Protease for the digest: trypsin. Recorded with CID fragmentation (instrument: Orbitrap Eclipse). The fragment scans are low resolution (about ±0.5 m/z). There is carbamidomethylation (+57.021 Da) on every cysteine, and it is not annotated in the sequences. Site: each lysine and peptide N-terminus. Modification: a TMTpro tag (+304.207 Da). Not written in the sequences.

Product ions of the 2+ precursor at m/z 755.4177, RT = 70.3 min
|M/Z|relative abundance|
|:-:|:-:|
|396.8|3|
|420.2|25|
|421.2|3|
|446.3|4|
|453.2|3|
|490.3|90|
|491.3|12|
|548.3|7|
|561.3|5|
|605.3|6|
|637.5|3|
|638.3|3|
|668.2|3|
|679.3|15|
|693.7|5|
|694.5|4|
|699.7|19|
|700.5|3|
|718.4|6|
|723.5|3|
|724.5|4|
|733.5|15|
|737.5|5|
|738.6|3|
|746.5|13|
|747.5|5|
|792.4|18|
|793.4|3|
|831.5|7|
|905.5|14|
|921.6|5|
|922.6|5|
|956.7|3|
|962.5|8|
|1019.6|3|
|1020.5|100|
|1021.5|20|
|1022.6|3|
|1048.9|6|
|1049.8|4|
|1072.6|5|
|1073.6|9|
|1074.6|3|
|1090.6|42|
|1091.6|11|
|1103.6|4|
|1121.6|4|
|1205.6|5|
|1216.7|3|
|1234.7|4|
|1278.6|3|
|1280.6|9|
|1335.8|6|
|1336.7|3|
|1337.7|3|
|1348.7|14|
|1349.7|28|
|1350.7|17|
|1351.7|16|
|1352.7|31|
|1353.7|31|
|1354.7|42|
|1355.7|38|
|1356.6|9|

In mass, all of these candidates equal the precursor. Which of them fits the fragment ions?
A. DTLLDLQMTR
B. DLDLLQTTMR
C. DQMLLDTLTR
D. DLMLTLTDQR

Chosen: C (DQMLLDTLTR). A count of matched b and y ions gives 6 for A, 4 for B, 15 for C and 4 for D.

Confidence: 0.99
Peaks accounted for:
ion	m/z
y4+	490.3
y5+	605.3
y6+	718.4
y7+	831.5
y8+	962.5
y9+	1090.6
b1+	420.2
b2+	548.3
b3+	679.3
b4+	792.4
b5+	905.5
b6+	1020.5
b7+	1121.6
b8+	1234.7
b9+	1335.8
y9-H2O+	1072.6
y9-NH3+	1073.6
b7-H2O+	1103.6
b8-H2O+	1216.7
prec-H2O++	746.5
b1+ isotope	421.2
y4+ isotope	491.3
b4+ isotope	793.4
b6+ isotope	1021.5
y9-NH3+ isotope	1074.6
y9+ isotope	1091.6
b9+ isotope	1336.7